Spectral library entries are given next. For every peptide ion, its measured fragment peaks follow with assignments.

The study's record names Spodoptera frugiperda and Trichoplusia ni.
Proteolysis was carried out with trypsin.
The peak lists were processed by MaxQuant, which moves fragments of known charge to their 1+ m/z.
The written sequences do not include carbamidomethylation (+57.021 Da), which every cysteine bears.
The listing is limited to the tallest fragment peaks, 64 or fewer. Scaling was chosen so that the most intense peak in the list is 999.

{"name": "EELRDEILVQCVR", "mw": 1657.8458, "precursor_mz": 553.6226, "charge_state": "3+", "mz_array": [562.276, 661.344, 772.346, 754.336, 885.430, 434.218, 774.434, 175.119, 998.514, 867.420, 545.250, 857.436, 544.265, 970.520, 625.295, 744.352, 185.165, 643.309, 980.504, 726.341, 1400.767, 110.072, 952.510, 274.187, 417.191, 251.123, 120.081, 514.262, 272.070, 494.262, 510.267, 551.283, 228.135, 839.418, 388.164, 171.149, 129.102, 257.161, 158.092, 232.112, 136.076, 213.160, 147.113, 244.165, 260.106, 827.442, 231.097, 289.096, 129.066, 241.082, 373.182, 401.178, 199.180, 201.123, 527.238, 245.076, 117.103, 354.165, 757.406, 206.100, 887.422, 486.269, 740.435, 1529.813], "intensity_array": [999, 881, 617, 464, 437, 340, 307, 298, 245, 229, 182, 167, 166, 147, 143, 143, 134, 127, 122, 104, 101, 99, 98, 96, 94, 88, 88, 73, 71, 67, 64, 62, 61, 60, 58, 57, 55, 54, 53, 50, 49, 46, 45, 42, 41, 40, 39, 37, 34, 34, 33, 31, 30, 30, 29, 29, 28, 28, 28, 28, 28, 27, 27, 26], "ion": ["y4", "y5", "b6", "b6-H2O", "b7", "y3", "y6", "y1", "b8", "b7-H2O", "y4-NH3", "a7", "y4-H2O", "a8", "b5-H2O", "a6", "internal-LV-CO", "b5", "b8-H2O", "", "y11", "", "", "y2", "y3-NH3", "", "", "internal-ELRD", "", "", "b4-H2O", "", "internal-VQ", "", "internal-VQC", "", "", "y2-NH3", "y1-NH3", "internal-CV-CO", "", "internal-LV", "", "", "internal-CV", "", "a2", "internal-QC", "", "b2-H2O", "", "internal-RDE", "", "", "", "internal-DE", "", "b3-H2O", "y6-NH3", "", "", "", "", "y12"]}
Probability correct: 99%